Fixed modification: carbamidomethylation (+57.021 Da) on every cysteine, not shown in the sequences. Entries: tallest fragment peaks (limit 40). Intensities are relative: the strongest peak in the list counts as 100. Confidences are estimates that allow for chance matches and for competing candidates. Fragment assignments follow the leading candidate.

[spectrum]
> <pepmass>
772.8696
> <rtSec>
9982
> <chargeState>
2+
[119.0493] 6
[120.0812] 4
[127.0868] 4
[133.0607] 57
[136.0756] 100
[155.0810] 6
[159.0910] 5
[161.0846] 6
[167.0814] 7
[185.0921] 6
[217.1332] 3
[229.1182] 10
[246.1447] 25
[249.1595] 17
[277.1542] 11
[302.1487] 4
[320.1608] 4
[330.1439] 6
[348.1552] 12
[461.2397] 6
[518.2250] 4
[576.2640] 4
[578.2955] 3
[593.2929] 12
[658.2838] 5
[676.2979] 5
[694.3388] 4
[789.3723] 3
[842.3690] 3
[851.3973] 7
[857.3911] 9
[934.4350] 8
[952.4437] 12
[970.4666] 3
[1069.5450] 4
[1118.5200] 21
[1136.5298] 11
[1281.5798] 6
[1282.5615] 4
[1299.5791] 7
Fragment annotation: y1 +N = 133.06 | y2 +L = 246.14 | y5 +PSY = 593.29 | y6 +T = 694.34 | b2 +YL = 277.15 | b5 +GPF = 578.30 | b8 +SGE = 851.40 | b9 +T = 952.44 | b11 +PS = 1136.53 | b12 +Y = 1299.58 | y2-17 = 229.12 | y5-17 = 576.26 | b9-18 = 934.44 | b11-18 = 1118.52 | b12-18 = 1281.58 | a2 = 249.16 | int. GP-28 = 127.09 | int. GP = 155.08 | int. PS-18 = 167.08 | int. PS = 185.09 | int. GPF = 302.15 | int. PSY-18 = 330.14 | int. PSY = 348.16 | int. PSYL = 461.24 | int. PFSGE = 518.23 | Imm-F = 120.08 | Imm-Y = 136.08
Suggested sequence: YLGPFSGETPSYLN
Estimated probability: 0.99
Formula: C72H101N15O23
Calculated monoisotopic mass: 1543.7195 Da
Error: +3.3 ppm
Cleavages seen: 7 of 13
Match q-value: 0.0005
Precursor neutral mass: 1543.725 Da
Termini: one end was not made by the enzyme

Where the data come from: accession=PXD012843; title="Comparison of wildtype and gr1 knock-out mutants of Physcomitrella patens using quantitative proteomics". Sample from Physcomitrium patens. The study asks how loss of the plastid/mitochondrial glutathione reductase GR1 affects the moss proteome and redox balance. Wild-type background (redox sensor line) and gr1 knockout protonema were metabolically labelled with 15N and mixed, under low light or after 1 h of high light, with one label swap per light condition. Recorded for this sample: material: protonema; treatment: high light; time: 1 h; mixed genotypes: wild type background (plastid roGFP2 sensor line) and gr1 knockout. The protein sample was treated with trypsin for digestion. Instrument: Q Exactive; fragmentation: HCD.